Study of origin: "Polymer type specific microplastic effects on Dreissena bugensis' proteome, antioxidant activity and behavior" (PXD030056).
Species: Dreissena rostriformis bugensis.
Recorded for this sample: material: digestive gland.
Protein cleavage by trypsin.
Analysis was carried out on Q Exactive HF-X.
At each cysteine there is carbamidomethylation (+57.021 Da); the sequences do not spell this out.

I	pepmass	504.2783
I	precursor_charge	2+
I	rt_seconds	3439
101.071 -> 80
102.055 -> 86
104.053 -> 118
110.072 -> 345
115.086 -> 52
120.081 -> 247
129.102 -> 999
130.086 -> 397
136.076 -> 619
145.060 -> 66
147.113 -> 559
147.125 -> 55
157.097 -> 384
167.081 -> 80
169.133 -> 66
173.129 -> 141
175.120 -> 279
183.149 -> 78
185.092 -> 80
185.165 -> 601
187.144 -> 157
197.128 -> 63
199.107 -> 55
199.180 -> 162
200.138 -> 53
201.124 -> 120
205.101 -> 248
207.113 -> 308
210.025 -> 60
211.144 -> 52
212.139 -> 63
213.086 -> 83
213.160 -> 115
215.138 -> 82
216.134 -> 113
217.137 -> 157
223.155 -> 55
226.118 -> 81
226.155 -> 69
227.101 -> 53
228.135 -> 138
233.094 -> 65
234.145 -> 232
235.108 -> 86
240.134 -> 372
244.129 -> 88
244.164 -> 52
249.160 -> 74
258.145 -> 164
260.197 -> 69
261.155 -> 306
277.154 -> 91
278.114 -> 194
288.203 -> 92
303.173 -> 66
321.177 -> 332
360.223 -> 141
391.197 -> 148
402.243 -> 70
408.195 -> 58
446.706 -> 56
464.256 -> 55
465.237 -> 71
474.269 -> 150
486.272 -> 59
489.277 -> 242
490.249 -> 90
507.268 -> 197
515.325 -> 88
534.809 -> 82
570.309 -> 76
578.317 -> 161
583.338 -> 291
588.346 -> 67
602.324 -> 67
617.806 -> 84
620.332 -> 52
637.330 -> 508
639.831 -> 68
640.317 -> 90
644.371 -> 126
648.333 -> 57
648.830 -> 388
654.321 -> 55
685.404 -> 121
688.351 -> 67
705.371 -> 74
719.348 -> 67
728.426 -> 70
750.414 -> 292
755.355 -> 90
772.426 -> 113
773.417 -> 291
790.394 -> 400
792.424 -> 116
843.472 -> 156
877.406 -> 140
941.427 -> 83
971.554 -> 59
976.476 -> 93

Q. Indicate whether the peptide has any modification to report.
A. No modification to report.

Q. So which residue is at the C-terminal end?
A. That is lysine (K).

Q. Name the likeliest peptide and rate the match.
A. GSIIYNVNK
Reliability: confident, 99%

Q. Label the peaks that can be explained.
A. {"129.10": "y1-18", "136.08": "Y immonium", "147.11": "y1", "637.33": "y5", "130.09": "y1-17", "240.13": "b3-18", "261.16": "y2", "750.41": "y6", "258.15": "b3", "474.27": "y4", "391.20": "int(IYN)", "360.22": "y3", "244.13": "y2-17", "145.06": "b2", "648.33": "b6"}
Another precursor seems to contribute: AYEELVQR/2 at m/z 504.26, with y1 175.12, b2 235.11, y3 402.24, y4 515.33, y5 644.37, y6 773.42